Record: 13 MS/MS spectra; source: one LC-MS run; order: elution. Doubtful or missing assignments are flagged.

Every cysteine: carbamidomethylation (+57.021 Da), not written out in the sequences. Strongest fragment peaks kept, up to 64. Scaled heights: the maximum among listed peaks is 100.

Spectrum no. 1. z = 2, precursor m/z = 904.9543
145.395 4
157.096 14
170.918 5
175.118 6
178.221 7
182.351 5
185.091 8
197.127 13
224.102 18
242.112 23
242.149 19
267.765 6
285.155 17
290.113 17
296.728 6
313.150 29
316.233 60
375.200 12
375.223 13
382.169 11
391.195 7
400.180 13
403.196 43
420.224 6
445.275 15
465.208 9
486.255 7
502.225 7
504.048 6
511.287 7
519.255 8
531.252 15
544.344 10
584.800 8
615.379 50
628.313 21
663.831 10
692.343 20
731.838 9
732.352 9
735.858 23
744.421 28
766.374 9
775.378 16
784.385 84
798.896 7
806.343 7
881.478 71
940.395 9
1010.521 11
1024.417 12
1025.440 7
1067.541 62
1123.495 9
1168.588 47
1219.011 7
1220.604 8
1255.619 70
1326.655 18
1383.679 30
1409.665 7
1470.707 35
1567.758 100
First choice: AAVPSGASTGEHEAVELR[+28.0313] (favoured, 65%)
Fragment annotation:
145.395 4 ?
157.096 14 internal PS-CO
170.918 5 ?
175.118 6 ?
178.221 7 ?
182.351 5 ?
185.091 8 internal PS
197.127 13 internal VP
224.102 18 internal PSG-H2O
242.112 23 internal PSG
242.149 19 b3
267.765 6 ?
285.155 17 ?
290.113 17 ?
296.728 6 ?
313.150 29 internal PSGA
316.233 60 y2
375.200 12 ?
375.223 13 ?
382.169 11 ?
391.195 7 ?
400.180 13 internal PSGAS
403.196 43 ?
420.224 6 ?
445.275 15 y3
465.208 9 ?
486.255 7 ?
502.225 7 ?
504.048 6 ?
511.287 7 ?
519.255 8 ?
531.252 15 ?
544.344 10 y4
584.800 8 y10^2
615.379 50 y5
628.313 21 y11^2
663.831 10 y12^2
692.343 20 y13^2
731.838 9 ?
732.352 9 ?
735.858 23 y14^2
744.421 28 y6
766.374 9 ?
775.378 16 y15-H2O^2
784.385 84 y15^2
798.896 7 ?
806.343 7 ?
881.478 71 y7
940.395 9 ?
1010.521 11 y8
1024.417 12 ?
1025.440 7 ?
1067.541 62 y9
1123.495 9 ?
1168.588 47 y10
1219.011 7 ?
1220.604 8 ?
1255.619 70 y11
1326.655 18 y12
1383.679 30 y13
1409.665 7 ?
1470.707 35 y14
1567.758 100 y15

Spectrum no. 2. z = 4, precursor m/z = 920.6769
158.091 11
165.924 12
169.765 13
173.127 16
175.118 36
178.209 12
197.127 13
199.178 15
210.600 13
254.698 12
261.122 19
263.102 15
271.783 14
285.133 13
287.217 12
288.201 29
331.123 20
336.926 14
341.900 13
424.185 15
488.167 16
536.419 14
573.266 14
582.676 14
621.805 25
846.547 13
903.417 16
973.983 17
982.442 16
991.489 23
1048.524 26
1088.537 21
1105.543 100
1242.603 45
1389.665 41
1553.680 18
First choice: N[+0.9840]SQDFVQNKFNTGHNPVDFVFHGGSGSTLEEIR isolated at M+1 (outside chance, 25%); or NSQDFVQN[+0.9840]KFNTGHNPVDFVFHGGSGSTLEEIR isolated at M+1 (outside chance, 15%); or NSQDFVQNKFNTGHN[+0.9840]PVDFVFHGGSGSTLEEIR isolated at M+1 (outside chance, 15%); or NSQDFVQNKFN[+0.9840]TGHNPVDFVFHGGSGSTLEEIR isolated at M+1 (outside chance, 15%)
Fragment annotation, taking the likeliest candidate:
158.091 11 y1-NH3
165.924 12 ?
169.765 13 ?
173.127 16 ?
175.118 36 y1
178.209 12 ?
197.127 13 internal PV
199.178 15 ?
210.600 13 ?
254.698 12 ?
261.122 19 ?
263.102 15 internal DF
271.783 14 ?
285.133 13 internal FH
287.217 12 ?
288.201 29 y2
331.123 20 b3
336.926 14 ?
341.900 13 ?
424.185 15 ?
488.167 16 ?
536.419 14 ?
573.266 14 ?
582.676 14 ?
621.805 25 y12^2
846.547 13 ?
903.417 16 ?
973.983 17 y18^2
982.442 16 ?
991.489 23 y9
1048.524 26 y10
1088.537 21 ?
1105.543 100 y11
1242.603 45 y12
1389.665 41 y13
1553.680 18 ?

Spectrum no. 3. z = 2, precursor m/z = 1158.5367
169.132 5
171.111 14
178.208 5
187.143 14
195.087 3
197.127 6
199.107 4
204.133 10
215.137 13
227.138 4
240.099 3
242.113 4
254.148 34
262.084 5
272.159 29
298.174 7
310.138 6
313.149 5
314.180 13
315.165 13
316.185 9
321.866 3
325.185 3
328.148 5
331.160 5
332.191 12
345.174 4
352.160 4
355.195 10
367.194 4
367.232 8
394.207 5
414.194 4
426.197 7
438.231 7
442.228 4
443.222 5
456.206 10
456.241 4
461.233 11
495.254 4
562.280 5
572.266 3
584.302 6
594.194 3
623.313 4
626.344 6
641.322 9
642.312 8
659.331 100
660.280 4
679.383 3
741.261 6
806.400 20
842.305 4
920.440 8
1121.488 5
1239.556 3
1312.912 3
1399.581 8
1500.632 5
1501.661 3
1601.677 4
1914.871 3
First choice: GITITSAATTCTW[+31.9898]NFPTEQGK (probable, 90%)
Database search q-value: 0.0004
Fragment annotation:
169.132 5 ?
171.111 14 b2
178.208 5 ?
187.143 14 internal IT-CO
195.087 3 ?
197.127 6 internal IT-H2O
199.107 4 internal PT
204.133 10 y2
215.137 13 internal IT
227.138 4 ?
240.099 3 ?
242.113 4 ?
254.148 34 b3-H2O
262.084 5 internal TC
272.159 29 b3
298.174 7 internal TIT-H2O
310.138 6 internal PTE-H2O
313.149 5 ?
314.180 13 y3-H2O
315.165 13 y3-NH3
316.185 9 internal TIT
321.866 3 ?
325.185 3 ?
328.148 5 internal PTE
331.160 5 internal TSAA
332.191 12 y3
345.174 4 internal AATT
352.160 4 ?
355.195 10 ?
367.194 4 ?
367.232 8 b4-H2O
394.207 5 ?
414.194 4 ?
426.197 7 ?
438.231 7 ?
442.228 4 ?
443.222 5 y4-H2O
456.206 10 internal PTEQ
456.241 4 ?
461.233 11 y4
495.254 4 ?
562.280 5 y5
572.266 3 ?
584.302 6 ?
594.194 3 internal CTW[+31.9898]N
623.313 4 ?
626.344 6 b7-H2O
641.322 9 y6-H2O
642.312 8 ?
659.331 100 y6
660.280 4 ?
679.383 3 ?
741.261 6 ?
806.400 20 y7
842.305 4 ?
920.440 8 y8
1121.488 5 y9-NH3
1239.556 3 y10
1312.912 3 ?
1399.581 8 y11
1500.632 5 y12
1501.661 3 ?
1601.677 4 y13
1914.871 3 ?

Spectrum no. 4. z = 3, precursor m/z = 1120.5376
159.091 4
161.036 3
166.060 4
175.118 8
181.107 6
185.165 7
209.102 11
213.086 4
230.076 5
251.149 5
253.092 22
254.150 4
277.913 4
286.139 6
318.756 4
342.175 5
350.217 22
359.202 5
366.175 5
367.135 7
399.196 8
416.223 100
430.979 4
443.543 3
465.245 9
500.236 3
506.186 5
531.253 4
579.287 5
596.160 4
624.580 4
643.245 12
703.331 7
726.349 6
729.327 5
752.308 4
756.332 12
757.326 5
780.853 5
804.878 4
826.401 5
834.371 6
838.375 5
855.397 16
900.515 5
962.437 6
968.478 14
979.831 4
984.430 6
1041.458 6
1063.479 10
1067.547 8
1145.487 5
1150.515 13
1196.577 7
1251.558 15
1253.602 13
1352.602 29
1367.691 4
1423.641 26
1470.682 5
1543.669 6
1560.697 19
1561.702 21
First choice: VIHDNFEIVEGLMTTVHATTSTQMTADGPSR isolated at M+1 (secure, 99%)
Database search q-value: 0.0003
Fragment annotation:
159.091 4 ?
161.036 3 ?
166.060 4 ?
175.118 8 y1
181.107 6 internal HA-CO
185.165 7 a2
209.102 11 internal HA
213.086 4 ?
230.076 5 internal DN
251.149 5 internal IH
253.092 22 internal HD
254.150 4 ?
277.913 4 ?
286.139 6 internal VEG
318.756 4 ?
342.175 5 y3-NH3
350.217 22 b3
359.202 5 y3
366.175 5 internal IHD
367.135 7 internal HDN
399.196 8 y4-NH3
416.223 100 y4
430.979 4 ?
443.543 3 ?
465.245 9 b4
500.236 3 ?
506.186 5 internal DNFE
531.253 4 y5
579.287 5 b5
596.160 4 ?
624.580 4 ?
643.245 12 ?
703.331 7 y7
726.349 6 b6
729.327 5 ?
752.308 4 ?
756.332 12 ?
757.326 5 ?
780.853 5 y15^2
804.878 4 ?
826.401 5 ?
834.371 6 y8
838.375 5 b7-NH3
855.397 16 b7
900.515 5 ?
962.437 6 y9
968.478 14 b8
979.831 4 ?
984.430 6 ?
1041.458 6 ?
1063.479 10 y10
1067.547 8 b9
1145.487 5 ?
1150.515 13 y11
1196.577 7 b10
1251.558 15 y12
1253.602 13 b11
1352.602 29 y13
1367.691 4 ?
1423.641 26 y14
1470.682 5 ?
1543.669 6 y15-NH3
1560.697 19 y15
1561.702 21 y15 M+1

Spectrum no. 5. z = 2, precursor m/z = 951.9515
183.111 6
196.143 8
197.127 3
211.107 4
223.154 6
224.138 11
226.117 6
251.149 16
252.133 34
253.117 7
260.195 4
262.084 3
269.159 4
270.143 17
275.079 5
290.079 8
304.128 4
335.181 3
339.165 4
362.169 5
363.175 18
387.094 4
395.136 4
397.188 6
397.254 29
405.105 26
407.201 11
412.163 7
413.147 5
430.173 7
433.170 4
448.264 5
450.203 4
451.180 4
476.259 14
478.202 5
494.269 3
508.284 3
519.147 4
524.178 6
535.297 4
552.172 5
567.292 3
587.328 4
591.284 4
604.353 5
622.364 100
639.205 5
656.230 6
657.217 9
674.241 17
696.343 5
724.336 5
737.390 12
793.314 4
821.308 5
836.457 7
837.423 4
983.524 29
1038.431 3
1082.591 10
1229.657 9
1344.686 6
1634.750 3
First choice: [+42.0106]-INCEDFVFVDPQHLK (favoured, 70%)
Fragment annotation:
183.111 6 ?
196.143 8 ?
197.127 3 ?
211.107 4 ?
223.154 6 internal HL-CO
224.138 11 ?
226.117 6 internal PQ
251.149 16 internal HL
252.133 34 b2-H2O
253.117 7 b2-NH3
260.195 4 y2
262.084 3 internal CE-CO
269.159 4 ?
270.143 17 b2
275.079 5 internal NC
290.079 8 internal CE
304.128 4 ?
335.181 3 ?
339.165 4 ?
362.169 5 internal DFV
363.175 18 internal PQH
387.094 4 internal CED-H2O
395.136 4 ?
397.188 6 ?
397.254 29 y3
405.105 26 internal CED
407.201 11 ?
412.163 7 b3-H2O
413.147 5 b3-NH3
430.173 7 b3
433.170 4 ?
448.264 5 ?
450.203 4 ?
451.180 4 ?
476.259 14 internal PQHL
478.202 5 internal DPQH
494.269 3 ?
508.284 3 y4-NH3
519.147 4 internal NCED
524.178 6 ?
535.297 4 ?
552.172 5 internal CEDF
567.292 3 ?
587.328 4 ?
591.284 4 ?
604.353 5 ?
622.364 100 y5
639.205 5 ?
656.230 6 b5-H2O
657.217 9 b5-NH3
674.241 17 b5
696.343 5 ?
724.336 5 ?
737.390 12 y6
793.314 4 a6
821.308 5 b6
836.457 7 y7
837.423 4 ?
983.524 29 y8
1038.431 3 ?
1082.591 10 y9
1229.657 9 y10
1344.686 6 y11
1634.750 3 ?

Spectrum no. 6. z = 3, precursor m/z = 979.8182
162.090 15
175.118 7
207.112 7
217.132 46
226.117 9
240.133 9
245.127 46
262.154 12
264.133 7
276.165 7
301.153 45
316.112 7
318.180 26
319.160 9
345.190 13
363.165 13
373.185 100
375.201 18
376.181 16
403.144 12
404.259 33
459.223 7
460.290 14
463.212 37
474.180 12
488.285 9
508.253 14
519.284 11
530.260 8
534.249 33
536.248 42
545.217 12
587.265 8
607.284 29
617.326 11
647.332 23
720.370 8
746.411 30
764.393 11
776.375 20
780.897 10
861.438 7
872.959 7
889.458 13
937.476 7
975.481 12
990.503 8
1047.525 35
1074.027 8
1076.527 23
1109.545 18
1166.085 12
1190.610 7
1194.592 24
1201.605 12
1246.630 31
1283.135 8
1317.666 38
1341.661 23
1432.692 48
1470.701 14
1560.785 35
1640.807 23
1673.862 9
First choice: [+26.0157]-FAQYAIAASDEAIKDAGLTNDNIDKTR (probable, 90%)
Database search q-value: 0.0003
Fragment annotation:
162.090 15 ?
175.118 7 y1
207.112 7 ?
217.132 46 a2
226.117 9 ?
240.133 9 ?
245.127 46 b2
262.154 12 ?
264.133 7 ?
276.165 7 y2
301.153 45 ?
316.112 7 internal DEA
318.180 26 ?
319.160 9 ?
345.190 13 a3
363.165 13 internal AQY
373.185 100 b3
375.201 18 ?
376.181 16 ?
403.144 12 internal ASDE
404.259 33 y3
459.223 7 ?
460.290 14 ?
463.212 37 ?
474.180 12 ?
488.285 9 ?
508.253 14 a4
519.284 11 y4
530.260 8 ?
534.249 33 ?
536.248 42 b4
545.217 12 ?
587.265 8 ?
607.284 29 b5
617.326 11 ?
647.332 23 ?
720.370 8 b6
746.411 30 y6
764.393 11 ?
776.375 20 ?
780.897 10 y14^2
861.438 7 y7
872.959 7 y16^2
889.458 13 ?
937.476 7 y17^2
975.481 12 y8
990.503 8 ?
1047.525 35 ?
1074.027 8 y20^2
1076.527 23 y9
1109.545 18 y21^2
1166.085 12 y22^2
1190.610 7 ?
1194.592 24 ?
1201.605 12 y23^2
1246.630 31 y11
1283.135 8 y24^2
1317.666 38 y12
1341.661 23 ?
1432.692 48 y13
1470.701 14 ?
1560.785 35 y14
1640.807 23 ?
1673.862 9 y15

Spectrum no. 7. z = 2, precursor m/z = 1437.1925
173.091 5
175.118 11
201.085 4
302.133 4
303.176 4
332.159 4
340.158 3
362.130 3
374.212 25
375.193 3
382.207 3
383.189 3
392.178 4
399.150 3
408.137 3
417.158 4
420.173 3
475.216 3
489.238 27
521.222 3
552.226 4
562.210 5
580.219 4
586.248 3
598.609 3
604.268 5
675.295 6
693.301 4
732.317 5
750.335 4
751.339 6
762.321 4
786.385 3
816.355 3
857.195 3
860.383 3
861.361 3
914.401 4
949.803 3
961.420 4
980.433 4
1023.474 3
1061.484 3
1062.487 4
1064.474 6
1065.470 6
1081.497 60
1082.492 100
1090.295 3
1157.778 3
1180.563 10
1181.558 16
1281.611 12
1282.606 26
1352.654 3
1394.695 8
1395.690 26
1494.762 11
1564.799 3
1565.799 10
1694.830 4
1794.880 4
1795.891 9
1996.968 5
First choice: TAEDYLGQTVTEAVITVPAYFN[+0.9840]DAQR (secure, 99%)
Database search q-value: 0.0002
Fragment annotation:
173.091 5 b2
175.118 11 y1
201.085 4 internal AE
302.133 4 b3
303.176 4 y2
332.159 4 internal PAY
340.158 3 ?
362.130 3 ?
374.212 25 y3
375.193 3 ?
382.207 3 ?
383.189 3 ?
392.178 4 ?
399.150 3 b4-H2O
408.137 3 internal EDY
417.158 4 b4
420.173 3 ?
475.216 3 ?
489.238 27 y4
521.222 3 internal EDYL
552.226 4 a5
562.210 5 b5-H2O
580.219 4 b5
586.248 3 y5-H2O
598.609 3 ?
604.268 5 y5
675.295 6 b6-H2O
693.301 4 b6
732.317 5 b7-H2O
750.335 4 b7
751.339 6 y6
762.321 4 ?
786.385 3 ?
816.355 3 ?
857.195 3 ?
860.383 3 b8-H2O
861.361 3 b8-NH3
914.401 4 y7
949.803 3 ?
961.420 4 b9-H2O
980.433 4 ?
1023.474 3 ?
1061.484 3 b10-NH3
1062.487 4 b10-NH3 M+1
1064.474 6 y9-H2O
1065.470 6 y9-NH3
1081.497 60 ?
1082.492 100 y9
1090.295 3 ?
1157.778 3 ?
1180.563 10 ?
1181.558 16 y10
1281.611 12 ?
1282.606 26 y11
1352.654 3 ?
1394.695 8 ?
1395.690 26 y12
1494.762 11 y13
1564.799 3 ?
1565.799 10 y14
1694.830 4 y15
1794.880 4 ?
1795.891 9 y16
1996.968 5 ?

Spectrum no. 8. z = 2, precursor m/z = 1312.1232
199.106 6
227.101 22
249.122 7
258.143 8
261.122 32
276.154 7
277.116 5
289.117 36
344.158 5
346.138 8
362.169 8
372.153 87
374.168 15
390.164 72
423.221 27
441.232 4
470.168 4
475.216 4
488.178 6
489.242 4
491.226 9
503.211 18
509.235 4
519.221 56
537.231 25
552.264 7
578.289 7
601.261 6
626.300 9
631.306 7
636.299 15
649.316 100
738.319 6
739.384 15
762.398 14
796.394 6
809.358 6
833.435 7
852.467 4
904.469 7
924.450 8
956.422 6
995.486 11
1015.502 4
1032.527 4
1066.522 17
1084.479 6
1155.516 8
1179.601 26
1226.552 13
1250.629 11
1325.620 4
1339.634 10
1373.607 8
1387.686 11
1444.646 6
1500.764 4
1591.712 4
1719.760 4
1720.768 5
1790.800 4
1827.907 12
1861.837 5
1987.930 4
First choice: [+26.0157]-DFTFVCPTELHAFQAALPEFEK (probable, 90%)
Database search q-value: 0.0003
Fragment annotation:
199.106 6 internal PT
227.101 22 internal PE
249.122 7 internal FT
258.143 8 y2-H2O
261.122 32 a2
276.154 7 y2
277.116 5 internal EF
289.117 36 b2
344.158 5 ?
346.138 8 ?
362.169 8 a3
372.153 87 b3-H2O
374.168 15 internal PEF
390.164 72 b3
423.221 27 y3
441.232 4 internal PTEL
470.168 4 ?
475.216 4 ?
488.178 6 internal CPTE
489.242 4 ?
491.226 9 ?
503.211 18 internal PEFE
509.235 4 a4
519.221 56 b4-H2O
537.231 25 b4
552.264 7 y4
578.289 7 internal PTELH
601.261 6 ?
626.300 9 ?
631.306 7 y5-H2O
636.299 15 b5
649.316 100 y5
738.319 6 ?
739.384 15 ?
762.398 14 y6
796.394 6 ?
809.358 6 ?
833.435 7 y7
852.467 4 ?
904.469 7 y8
924.450 8 ?
956.422 6 ?
995.486 11 ?
1015.502 4 y9-NH3
1032.527 4 y9
1066.522 17 ?
1084.479 6 ?
1155.516 8 ?
1179.601 26 y10
1226.552 13 ?
1250.629 11 y11
1325.620 4 ?
1339.634 10 ?
1373.607 8 b11
1387.686 11 y12
1444.646 6 b12
1500.764 4 y13
1591.712 4 b13
1719.760 4 b14
1720.768 5 b14 M+1
1790.800 4 b15
1827.907 12 y16
1861.837 5 b16
1987.930 4 y17

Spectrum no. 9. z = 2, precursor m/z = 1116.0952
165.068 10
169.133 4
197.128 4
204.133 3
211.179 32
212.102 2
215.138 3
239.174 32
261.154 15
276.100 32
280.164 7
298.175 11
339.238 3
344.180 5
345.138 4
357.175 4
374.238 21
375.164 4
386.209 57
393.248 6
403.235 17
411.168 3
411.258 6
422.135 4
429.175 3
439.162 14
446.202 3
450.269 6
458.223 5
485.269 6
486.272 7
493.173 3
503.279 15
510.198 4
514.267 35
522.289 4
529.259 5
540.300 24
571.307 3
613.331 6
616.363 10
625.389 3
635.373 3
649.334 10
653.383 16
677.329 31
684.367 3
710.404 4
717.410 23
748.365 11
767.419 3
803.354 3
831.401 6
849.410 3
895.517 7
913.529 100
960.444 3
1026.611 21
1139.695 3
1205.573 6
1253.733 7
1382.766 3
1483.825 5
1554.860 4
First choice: [+26.0157]-LVM[+15.9949]QYATENIIPVTLELGGK (probable, 90%)
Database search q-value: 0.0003
Fragment annotation:
165.068 10 ?
169.133 4 internal PV-CO
197.128 4 internal PV
204.133 3 y2
211.179 32 a2
212.102 2 ?
215.138 3 internal TL
239.174 32 b2
261.154 15 y3
276.100 32 internal M[+15.9949]Q
280.164 7 internal PVT-H2O
298.175 11 internal PVT
339.238 3 ?
344.180 5 internal TLE
345.138 4 internal TEN
357.175 4 internal ENI
374.238 21 y4
375.164 4 ?
386.209 57 b3
393.248 6 ?
403.235 17 ?
411.168 3 ?
411.258 6 internal IPVT
422.135 4 ?
429.175 3 ?
439.162 14 internal M[+15.9949]QY
446.202 3 ?
450.269 6 b4-CH4SO
458.223 5 internal TENI
485.269 6 y5-H2O
486.272 7 a4
493.173 3 ?
503.279 15 y5
510.198 4 internal M[+15.9949]QYA
514.267 35 b4
522.289 4 ?
529.259 5 ?
540.300 24 internal PVTLE
571.307 3 ?
613.331 6 b5-CH4SO
616.363 10 y6
625.389 3 ?
635.373 3 ?
649.334 10 a5
653.383 16 internal PVTLEL
677.329 31 b5
684.367 3 b6-CH4SO
710.404 4 ?
717.410 23 y7
748.365 11 b6
767.419 3 ?
803.354 3 ?
831.401 6 b7-H2O
849.410 3 b7
895.517 7 y9-H2O
913.529 100 y9
960.444 3 b8-H2O
1026.611 21 y10
1139.695 3 y11
1205.573 6 b10
1253.733 7 y12
1382.766 3 ?
1483.825 5 y14
1554.860 4 y15

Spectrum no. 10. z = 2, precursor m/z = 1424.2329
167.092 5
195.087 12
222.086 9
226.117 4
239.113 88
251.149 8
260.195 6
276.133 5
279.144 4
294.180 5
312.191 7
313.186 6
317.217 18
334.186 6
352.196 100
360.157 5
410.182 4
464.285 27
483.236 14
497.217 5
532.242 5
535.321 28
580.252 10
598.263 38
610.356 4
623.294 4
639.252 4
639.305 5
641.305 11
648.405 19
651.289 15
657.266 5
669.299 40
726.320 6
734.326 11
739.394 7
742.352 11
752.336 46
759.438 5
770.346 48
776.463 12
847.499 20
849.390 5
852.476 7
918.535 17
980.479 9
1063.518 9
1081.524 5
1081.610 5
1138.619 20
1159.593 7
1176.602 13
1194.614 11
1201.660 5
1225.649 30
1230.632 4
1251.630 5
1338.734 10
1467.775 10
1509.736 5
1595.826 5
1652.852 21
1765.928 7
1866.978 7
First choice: THLMDATPLTLGQEISGYAAQLAFGLK isolated at M+1 (secure, 99%)
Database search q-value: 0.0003
Fragment annotation:
167.092 5 ?
195.087 12 ?
222.086 9 ?
226.117 4 ?
239.113 88 b2
251.149 8 internal HL
260.195 6 y2
276.133 5 internal AFG
279.144 4 ?
294.180 5 internal TPL-H2O
312.191 7 internal TPL
313.186 6 internal AQL
317.217 18 y3
334.186 6 b3-H2O
352.196 100 b3
360.157 5 internal LMD
410.182 4 ?
464.285 27 y4
483.236 14 b4
497.217 5 internal HLMD
532.242 5 ?
535.321 28 y5
580.252 10 b5-H2O
598.263 38 b5
610.356 4 internal PLTLGQ
623.294 4 ?
639.252 4 ?
639.305 5 ?
641.305 11 a6
648.405 19 y6
651.289 15 b6-H2O
657.266 5 ?
669.299 40 b6
726.320 6 ?
734.326 11 ?
739.394 7 ?
742.352 11 a7
752.336 46 b7-H2O
759.438 5 y7-NH3
770.346 48 b7
776.463 12 y7
847.499 20 y8
849.390 5 b8-H2O
852.476 7 ?
918.535 17 y9
980.479 9 b9
1063.518 9 b10-H2O
1081.524 5 b10
1081.610 5 ?
1138.619 20 y11
1159.593 7 ?
1176.602 13 b11-H2O
1194.614 11 b11
1201.660 5 ?
1225.649 30 y12
1230.632 4 ?
1251.630 5 b12
1338.734 10 y13
1467.775 10 y14
1509.736 5 ?
1595.826 5 y15
1652.852 21 y16
1765.928 7 y17
1866.978 7 y18

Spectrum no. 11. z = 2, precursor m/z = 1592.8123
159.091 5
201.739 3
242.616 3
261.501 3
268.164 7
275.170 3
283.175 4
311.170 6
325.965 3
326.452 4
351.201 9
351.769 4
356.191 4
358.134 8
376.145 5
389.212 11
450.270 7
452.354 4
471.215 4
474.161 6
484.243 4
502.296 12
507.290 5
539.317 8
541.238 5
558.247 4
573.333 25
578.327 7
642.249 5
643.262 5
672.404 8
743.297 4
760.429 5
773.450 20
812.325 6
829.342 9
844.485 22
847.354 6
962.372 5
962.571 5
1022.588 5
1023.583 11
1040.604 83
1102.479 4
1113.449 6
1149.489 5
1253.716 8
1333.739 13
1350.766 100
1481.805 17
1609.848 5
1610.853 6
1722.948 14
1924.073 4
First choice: SSNSIDGWDSVLSILQMPGGVPVATVALNGAK isolated at M+1 (secure, 99%)
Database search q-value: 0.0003
Fragment annotation:
159.091 5 immonium W
201.739 3 ?
242.616 3 ?
261.501 3 ?
268.164 7 internal PVA
275.170 3 y3
283.175 4 ?
311.170 6 internal PGGV
325.965 3 ?
326.452 4 ?
351.201 9 ?
351.769 4 ?
356.191 4 internal ALNG
358.134 8 b4-H2O
376.145 5 b4
389.212 11 y4
450.270 7 ?
452.354 4 ?
471.215 4 b5-H2O
474.161 6 internal DGWD
484.243 4 ?
502.296 12 y5
507.290 5 internal PGGVPV
539.317 8 internal PVATVA
541.238 5 ?
558.247 4 ?
573.333 25 y6
578.327 7 ?
642.249 5 ?
643.262 5 b7-H2O
672.404 8 y7
743.297 4 ?
760.429 5 ?
773.450 20 y8
812.325 6 ?
829.342 9 b8-H2O
844.485 22 y9
847.354 6 b8
962.372 5 b9
962.571 5 ?
1022.588 5 y11-H2O
1023.583 11 y11-NH3
1040.604 83 y11
1102.479 4 ?
1113.449 6 ?
1149.489 5 ?
1253.716 8 y14
1333.739 13 y15-NH3
1350.766 100 y15
1481.805 17 y16
1609.848 5 ?
1610.853 6 ?
1722.948 14 y18
1924.073 4 ?

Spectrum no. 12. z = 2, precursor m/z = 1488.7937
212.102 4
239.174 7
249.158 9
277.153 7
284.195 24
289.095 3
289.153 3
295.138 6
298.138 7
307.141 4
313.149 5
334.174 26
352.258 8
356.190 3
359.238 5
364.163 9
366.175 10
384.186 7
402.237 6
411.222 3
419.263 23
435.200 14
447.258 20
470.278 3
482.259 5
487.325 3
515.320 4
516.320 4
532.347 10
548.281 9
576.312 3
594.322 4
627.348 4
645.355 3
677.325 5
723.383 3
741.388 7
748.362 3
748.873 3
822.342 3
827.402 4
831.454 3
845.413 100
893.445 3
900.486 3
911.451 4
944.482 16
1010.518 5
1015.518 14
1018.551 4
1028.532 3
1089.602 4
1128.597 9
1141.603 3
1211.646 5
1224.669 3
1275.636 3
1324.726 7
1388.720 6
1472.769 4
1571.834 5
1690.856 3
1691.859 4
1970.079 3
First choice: IGLYIPGGTAPLFSTVLM[+15.9949]LAVPAEIAGCK isolated at M+1 (secure, 99%)
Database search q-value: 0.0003
Fragment annotation:
212.102 4 internal PGG
239.174 7 ?
249.158 9 internal LY-CO
277.153 7 internal LY
284.195 24 b3
289.095 3 internal AGC
289.153 3 ?
295.138 6 ?
298.138 7 internal PAE
307.141 4 y2
313.149 5 internal PGGT
334.174 26 internal GLY
352.258 8 ?
356.190 3 ?
359.238 5 ?
364.163 9 y3
366.175 10 ?
384.186 7 internal PGGTA
402.237 6 ?
411.222 3 internal PAEI
419.263 23 a4
435.200 14 y4
447.258 20 b4
470.278 3 ?
482.259 5 internal PAEIA
487.325 3 ?
515.320 4 ?
516.320 4 ?
532.347 10 ?
548.281 9 y5
576.312 3 ?
594.322 4 ?
627.348 4 ?
645.355 3 internal PLFSTV
677.325 5 y6
723.383 3 ?
741.388 7 ?
748.362 3 y7
748.873 3 ?
822.342 3 ?
827.402 4 y8-H2O
831.454 3 ?
845.413 100 y8
893.445 3 ?
900.486 3 ?
911.451 4 ?
944.482 16 y9
1010.518 5 ?
1015.518 14 y10
1018.551 4 ?
1028.532 3 ?
1089.602 4 ?
1128.597 9 y11
1141.603 3 ?
1211.646 5 y12-CH4SO
1224.669 3 ?
1275.636 3 y12
1324.726 7 y13-CH4SO
1388.720 6 y13
1472.769 4 ?
1571.834 5 ?
1690.856 3 ?
1691.859 4 ?
1970.079 3 ?

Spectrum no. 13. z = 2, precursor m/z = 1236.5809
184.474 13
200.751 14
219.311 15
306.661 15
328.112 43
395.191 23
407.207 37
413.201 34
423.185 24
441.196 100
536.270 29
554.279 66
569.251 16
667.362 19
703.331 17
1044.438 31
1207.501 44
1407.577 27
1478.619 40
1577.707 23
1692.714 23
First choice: [+26.0157]-EGDLLLLDVAAEYANYSSDMTR (probable, 85%)
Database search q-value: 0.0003
Fragment annotation:
184.474 13 ?
200.751 14 ?
219.311 15 ?
306.661 15 ?
328.112 43 b3
395.191 23 ?
407.207 37 y3
413.201 34 a4
423.185 24 b4-H2O
441.196 100 b4
536.270 29 b5-H2O
554.279 66 b5
569.251 16 ?
667.362 19 b6
703.331 17 ?
1044.438 31 y9
1207.501 44 y10
1407.577 27 y12
1478.619 40 y13
1577.707 23 ?
1692.714 23 y15

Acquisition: Taxonomy: Flavobacterium johnsoniae UW101. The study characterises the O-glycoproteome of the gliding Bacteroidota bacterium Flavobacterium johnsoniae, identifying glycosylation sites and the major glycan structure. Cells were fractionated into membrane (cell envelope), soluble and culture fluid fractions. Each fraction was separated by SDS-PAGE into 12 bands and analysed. The sample: strain: UW101; material: soluble fraction; extract: SDS-PAGE gel bands, trypsin digest. The digestion used trypsin. Measurements were performed with Orbitrap Fusion Lumos as the instrument.